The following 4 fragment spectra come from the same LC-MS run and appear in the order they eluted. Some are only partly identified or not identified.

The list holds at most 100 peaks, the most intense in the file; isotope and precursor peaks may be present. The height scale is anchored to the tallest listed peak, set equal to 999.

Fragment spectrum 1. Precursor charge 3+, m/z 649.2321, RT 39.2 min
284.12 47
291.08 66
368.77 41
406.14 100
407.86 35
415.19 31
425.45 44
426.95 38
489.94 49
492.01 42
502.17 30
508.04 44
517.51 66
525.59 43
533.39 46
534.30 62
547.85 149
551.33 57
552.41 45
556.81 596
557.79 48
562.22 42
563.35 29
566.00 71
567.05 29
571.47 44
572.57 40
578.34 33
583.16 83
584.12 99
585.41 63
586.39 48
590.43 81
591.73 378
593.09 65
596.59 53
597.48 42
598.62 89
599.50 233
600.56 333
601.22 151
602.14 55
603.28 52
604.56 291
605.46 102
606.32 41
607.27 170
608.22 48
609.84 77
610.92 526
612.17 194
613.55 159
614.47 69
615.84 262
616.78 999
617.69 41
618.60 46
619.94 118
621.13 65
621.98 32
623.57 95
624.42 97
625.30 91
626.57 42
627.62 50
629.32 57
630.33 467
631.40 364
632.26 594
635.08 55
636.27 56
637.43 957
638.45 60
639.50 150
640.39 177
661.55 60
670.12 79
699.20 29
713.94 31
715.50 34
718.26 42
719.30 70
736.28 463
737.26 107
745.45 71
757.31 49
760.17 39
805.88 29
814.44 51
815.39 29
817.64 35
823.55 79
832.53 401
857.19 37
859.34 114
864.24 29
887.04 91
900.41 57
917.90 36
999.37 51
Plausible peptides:
1. ESSES[Phospho]TNT[Phospho]TIEDEDTK (prob. 40%)
2. ESS[Phospho]ESTNT[Phospho]TIEDEDTK (prob. 15%)
3. ESSES[Phospho]TNTT[Phospho]IEDEDTK (prob. 15%)
4. ES[Phospho]SESTNT[Phospho]TIEDEDTK (prob. 10%)
5. something unlisted (prob. 20%)
The doubt is over which residue is modified.
Observed mass: 1944.674 Da
Peak labels (top candidate): b5-H3PO4 502.17, b10-H3PO4++ 556.81, y5 607.27, y5 13C 608.22, parent-H3PO4+++ 616.78, y10++ 623.57, y6 736.28, y6 13C 737.26, b9-H3PO4 999.37

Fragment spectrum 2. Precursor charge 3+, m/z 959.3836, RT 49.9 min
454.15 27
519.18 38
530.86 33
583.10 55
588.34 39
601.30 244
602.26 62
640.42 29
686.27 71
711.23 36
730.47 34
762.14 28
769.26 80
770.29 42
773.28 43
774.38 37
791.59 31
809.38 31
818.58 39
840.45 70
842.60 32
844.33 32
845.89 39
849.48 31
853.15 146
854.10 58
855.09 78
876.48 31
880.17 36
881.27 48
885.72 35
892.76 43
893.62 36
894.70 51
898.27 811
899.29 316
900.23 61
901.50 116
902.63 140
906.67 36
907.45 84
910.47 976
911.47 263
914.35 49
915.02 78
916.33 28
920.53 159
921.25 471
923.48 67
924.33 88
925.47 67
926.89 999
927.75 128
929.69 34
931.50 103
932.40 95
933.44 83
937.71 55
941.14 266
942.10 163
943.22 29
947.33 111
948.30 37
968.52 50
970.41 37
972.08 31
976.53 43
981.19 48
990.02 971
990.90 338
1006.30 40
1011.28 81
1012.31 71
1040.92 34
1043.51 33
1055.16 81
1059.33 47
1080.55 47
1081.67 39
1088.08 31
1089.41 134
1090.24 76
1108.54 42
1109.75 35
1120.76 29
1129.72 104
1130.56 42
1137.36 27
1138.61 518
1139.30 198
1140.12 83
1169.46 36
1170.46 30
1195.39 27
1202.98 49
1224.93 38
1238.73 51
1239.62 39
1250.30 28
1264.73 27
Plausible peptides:
1. EAAEAEPAEPSSPAAEAEGASAS[Phospho]STSS[Phospho]PK (prob. 20%)
2. EAAEAEPAEPSS[Phospho]PAAEAEGASASSTSS[Phospho]PK (prob. 15%)
3. EAAEAEPAEPSSPAAEAEGASAS[Phospho]S[Phospho]TSSPK (prob. 10%)
4. EAAEAEPAEPS[Phospho]SPAAEAEGASASSTSS[Phospho]PK (prob. 10%)
5. something unlisted (prob. 45%)
The doubt is over which residue is modified.
Observed mass: 2875.129 Da
Peak labels (top candidate): b5-H2O 454.15, b6 601.30, b6 13C 602.26, b8 769.26, y7 853.15, y7 13C 854.10, y8 924.33, y8 13C 925.47, parent-H3PO4+++ 926.89, y19++ or y20-H3PO4++ 941.14, y20++ 990.02, y9 1011.28, y23-H3PO4++ 1089.41, y23++ 1138.61, y11 1139.30, y11 13C 1140.12, b12 1169.46

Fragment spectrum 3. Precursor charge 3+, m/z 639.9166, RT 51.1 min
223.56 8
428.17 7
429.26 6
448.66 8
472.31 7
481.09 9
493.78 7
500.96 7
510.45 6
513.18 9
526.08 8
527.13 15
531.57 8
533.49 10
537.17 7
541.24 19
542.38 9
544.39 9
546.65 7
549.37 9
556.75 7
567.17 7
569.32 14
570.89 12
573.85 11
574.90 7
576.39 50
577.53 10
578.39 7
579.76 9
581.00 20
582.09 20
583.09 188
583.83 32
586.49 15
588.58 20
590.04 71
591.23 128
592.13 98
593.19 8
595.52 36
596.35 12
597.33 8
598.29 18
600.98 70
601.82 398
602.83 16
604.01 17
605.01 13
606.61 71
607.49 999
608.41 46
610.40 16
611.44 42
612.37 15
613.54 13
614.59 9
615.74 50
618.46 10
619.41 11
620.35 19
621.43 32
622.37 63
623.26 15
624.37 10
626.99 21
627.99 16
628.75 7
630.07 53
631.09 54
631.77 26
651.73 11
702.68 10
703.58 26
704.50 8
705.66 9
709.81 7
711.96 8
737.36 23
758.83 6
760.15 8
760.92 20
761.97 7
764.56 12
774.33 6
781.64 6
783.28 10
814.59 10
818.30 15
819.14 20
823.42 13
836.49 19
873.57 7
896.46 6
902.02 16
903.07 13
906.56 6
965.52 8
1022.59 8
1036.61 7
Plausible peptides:
1. DS[Phospho]DDDDDVTVTVDRDR (prob. 90%)
Precursor error: +0.4 ppm
Observed mass: 1916.728 Da
Peak labels: b11-H3PO4++ 581.00, y15+++ 601.82, parent-H3PO4+++ 607.49, y12++ 703.58

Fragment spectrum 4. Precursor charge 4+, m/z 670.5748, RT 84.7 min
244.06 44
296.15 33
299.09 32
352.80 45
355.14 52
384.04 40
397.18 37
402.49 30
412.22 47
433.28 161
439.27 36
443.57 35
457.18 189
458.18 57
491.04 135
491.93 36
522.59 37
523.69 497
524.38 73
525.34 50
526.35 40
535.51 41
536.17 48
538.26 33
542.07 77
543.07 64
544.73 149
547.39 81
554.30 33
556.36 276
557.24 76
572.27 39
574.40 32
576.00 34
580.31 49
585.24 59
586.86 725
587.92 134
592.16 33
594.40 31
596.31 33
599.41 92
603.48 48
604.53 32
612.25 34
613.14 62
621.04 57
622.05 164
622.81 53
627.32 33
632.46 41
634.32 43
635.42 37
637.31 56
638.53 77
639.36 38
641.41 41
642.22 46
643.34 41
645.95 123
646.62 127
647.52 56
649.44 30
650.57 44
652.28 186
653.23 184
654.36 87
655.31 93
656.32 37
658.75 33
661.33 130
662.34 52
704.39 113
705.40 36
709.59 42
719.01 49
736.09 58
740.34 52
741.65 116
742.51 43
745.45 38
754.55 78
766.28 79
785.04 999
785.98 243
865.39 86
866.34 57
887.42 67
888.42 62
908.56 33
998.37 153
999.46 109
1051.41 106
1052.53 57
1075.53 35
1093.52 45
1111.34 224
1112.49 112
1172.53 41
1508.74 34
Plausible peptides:
1. GTGLQPGEEELPDIAPPLVT[Phospho]PDEPK (prob. 99%)
Precursor error: -1.0 ppm
Observed mass: 2678.270 Da
Peak labels: y2 244.06, y3-H2O 355.14, y7++ 433.28, b5-H2O 439.27, b5 457.18, b5 13C 458.18, b6 554.30, b11++ 556.36, y5 585.24, y10++ 586.86, parent-H3PO4++++ 645.95, b8 740.34, y6 766.28, y14++ 785.04, y7 865.39, y7 13C 866.34, b10 998.37, b10 13C 999.46, y9 1075.53, b11-H2O 1093.52, b11 1111.34, b11 13C 1112.49, y10 1172.53

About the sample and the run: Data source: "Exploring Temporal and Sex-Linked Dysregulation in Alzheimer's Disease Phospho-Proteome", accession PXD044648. Organism(s): Mus musculus. Global hippocampal phosphoproteome profiling of the 5XFAD familial Alzheimer's disease mouse model versus wild-type mice across three ages (three, six and nine months) with equal numbers of males and females. These runs belong to the nine-month time point. Hippocampus lysed in 2% SDS with protease/phosphatase inhibitors, FASP digestion with LysC/trypsin, C18 desalting, TiO2 phosphopeptide enrichment; 300 ng injected, randomized; NanoAcquity UPLC with Orbitrap Elite LC-MS/MS. The sample: material: hippocampus; time: 9 months of age; extract: TiO2-enriched phosphopeptides. Protein digestion was performed with trypsin. The spectra come from LTQ Orbitrap Elite, and fragmentation was by CID. Fragment m/z values are accurate only to about 0.5.